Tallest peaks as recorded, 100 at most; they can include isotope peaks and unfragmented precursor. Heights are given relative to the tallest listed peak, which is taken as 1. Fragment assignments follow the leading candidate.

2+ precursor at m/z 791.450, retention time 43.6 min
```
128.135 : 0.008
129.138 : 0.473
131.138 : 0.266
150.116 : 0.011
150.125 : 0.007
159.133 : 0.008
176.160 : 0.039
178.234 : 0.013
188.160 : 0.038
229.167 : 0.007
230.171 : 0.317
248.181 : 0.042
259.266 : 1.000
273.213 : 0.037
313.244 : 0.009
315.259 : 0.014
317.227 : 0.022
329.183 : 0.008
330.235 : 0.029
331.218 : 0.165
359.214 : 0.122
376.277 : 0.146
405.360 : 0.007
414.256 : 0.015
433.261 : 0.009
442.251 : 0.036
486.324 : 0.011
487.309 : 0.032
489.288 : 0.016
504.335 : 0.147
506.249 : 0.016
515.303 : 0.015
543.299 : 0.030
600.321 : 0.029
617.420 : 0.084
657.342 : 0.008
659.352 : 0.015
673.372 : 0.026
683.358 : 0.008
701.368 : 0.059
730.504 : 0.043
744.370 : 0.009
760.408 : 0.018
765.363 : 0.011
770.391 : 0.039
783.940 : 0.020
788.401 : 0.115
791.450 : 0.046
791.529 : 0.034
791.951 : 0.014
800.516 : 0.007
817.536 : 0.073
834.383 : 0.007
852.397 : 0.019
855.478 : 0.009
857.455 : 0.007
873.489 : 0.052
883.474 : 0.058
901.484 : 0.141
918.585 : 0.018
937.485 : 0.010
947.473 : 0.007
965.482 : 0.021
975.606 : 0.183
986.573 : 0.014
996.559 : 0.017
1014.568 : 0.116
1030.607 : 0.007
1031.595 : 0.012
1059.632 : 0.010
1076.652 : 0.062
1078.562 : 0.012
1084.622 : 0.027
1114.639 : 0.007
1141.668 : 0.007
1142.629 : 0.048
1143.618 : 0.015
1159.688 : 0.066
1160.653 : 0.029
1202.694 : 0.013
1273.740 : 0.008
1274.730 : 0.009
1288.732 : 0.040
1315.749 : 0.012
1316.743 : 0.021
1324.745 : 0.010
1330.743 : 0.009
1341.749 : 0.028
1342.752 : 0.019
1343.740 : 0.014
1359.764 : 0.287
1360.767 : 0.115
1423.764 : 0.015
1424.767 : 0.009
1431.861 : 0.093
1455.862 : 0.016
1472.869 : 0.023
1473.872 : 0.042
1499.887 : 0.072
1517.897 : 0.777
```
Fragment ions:
y1 376.277
y2 504.335
y3 617.420
y4 730.504
y5 817.536
y6 918.585
y7 975.606
y8 1076.652
b1 359.214
b2 506.249
b5 765.363
b6 852.397
b7 965.482
b8 1078.562
y2-H2O 486.324
y2-NH3 487.309
y5-NH3 800.516
y8-NH3 1059.632
y9-CH4SO 1159.688
b2-CH4SO 442.251
b3-CH4SO 543.299
b4-CH4SO 600.321
b5-CH4SO 701.368
b6-CH4SO 788.401
b6-H2O 834.383
b7-CH4SO 901.484
b7-H2O 947.473
b8-CH4SO 1014.568
b9-CH4SO 1142.629
a1 331.218
a7 937.485
prec++ 791.450
cleaved tag 230.171
reporter ion 128.135
reporter ion 129.138
reporter ion 131.138
prec++ 13C 791.951
Best candidate: (tmt)-EM(ox)TGTSLIQK(tmt) (0.99)
Theoretical neutral mass: 1580.8849 Da
Intensity explained: 46%
Source protein: 2,3-bisphosphoglycerate-independent phosphoglycerate mutase (gpmI, P39773)
Location: 502-511
Order not fixed by the main ion series: none

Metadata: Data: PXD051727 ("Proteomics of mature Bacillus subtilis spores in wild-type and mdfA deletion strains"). Material from Bacillus subtilis PY79 was analysed. The sample: strain: PY79; material: mature spores; extract: high pH reversed-phase peptide fraction; fraction: 5. Proteolysis: trypsin. Mass spectrometer used: Orbitrap Fusion.